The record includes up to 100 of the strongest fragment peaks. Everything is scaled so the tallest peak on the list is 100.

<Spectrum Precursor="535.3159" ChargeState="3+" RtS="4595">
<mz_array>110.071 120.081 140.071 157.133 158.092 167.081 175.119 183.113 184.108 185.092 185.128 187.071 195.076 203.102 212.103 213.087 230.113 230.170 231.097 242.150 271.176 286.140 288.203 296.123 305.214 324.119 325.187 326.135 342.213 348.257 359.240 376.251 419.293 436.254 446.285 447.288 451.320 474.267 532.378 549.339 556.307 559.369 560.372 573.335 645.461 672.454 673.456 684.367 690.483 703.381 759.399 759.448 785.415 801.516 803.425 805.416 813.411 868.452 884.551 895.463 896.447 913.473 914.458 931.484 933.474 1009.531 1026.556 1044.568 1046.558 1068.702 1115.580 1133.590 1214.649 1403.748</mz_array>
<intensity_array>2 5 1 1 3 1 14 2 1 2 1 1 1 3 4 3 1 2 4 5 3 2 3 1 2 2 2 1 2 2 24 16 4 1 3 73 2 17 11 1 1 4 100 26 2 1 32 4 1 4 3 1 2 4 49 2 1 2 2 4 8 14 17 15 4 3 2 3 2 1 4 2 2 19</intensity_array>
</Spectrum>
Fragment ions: int(AI-CO) = 157.133; y1-NH3 = 158.092; y1 = 175.119; int(AI) = 185.128; int(DA) = 187.071; int(TE-CO) = 203.102; int(QT-H2O) = 212.103; int(TE-H2O) = 213.087; int(QT) = 230.113; int(TE) = 231.097; int(LQ) = 242.150; y2-NH3 = 271.176; int(VDA) = 286.140; y2 = 288.203; intact tag = 305.214; y3-NH3 = 342.213; a1 = 348.257; y3 = 359.240; b1 = 376.251; a2 = 419.293; b2 = 447.288; y4 = 474.267; a3 = 532.378; y5-NH3 = 556.307; b3 = 560.372; y5 = 573.335; a4 = 645.461; b4 = 673.456; y6-H2O = 684.367; y7-H2O = 785.415; b5 = 801.516; y7 = 803.425; b6-H2O = 884.551; y8-H2O = 913.473; y8-NH3 = 914.458; y8 = 931.484; y9-H2O = 1026.556; y9 = 1044.568
Assignment: [+304.2071]-AAILQTEVDALR
How sure: 99%
Modified residues: a TMTpro tag on the N-terminus | Calculated mass: 1602.9266 Da | Matched intensity: 83% | Bonds covered: 10 of 11 | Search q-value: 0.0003 | Precursor neutral mass: 1602.926 Da

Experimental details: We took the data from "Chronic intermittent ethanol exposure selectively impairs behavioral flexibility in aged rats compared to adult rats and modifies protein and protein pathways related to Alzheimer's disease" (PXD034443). Sample species: Rattus norvegicus. The sample: material: hippocampus; time: young adult (8 weeks old at start); tmt mix: ethanol gavage and water gavage rats; fraction: 24. Peptides were produced with trypsin as the protease. The spectra were recorded on Q Exactive HF.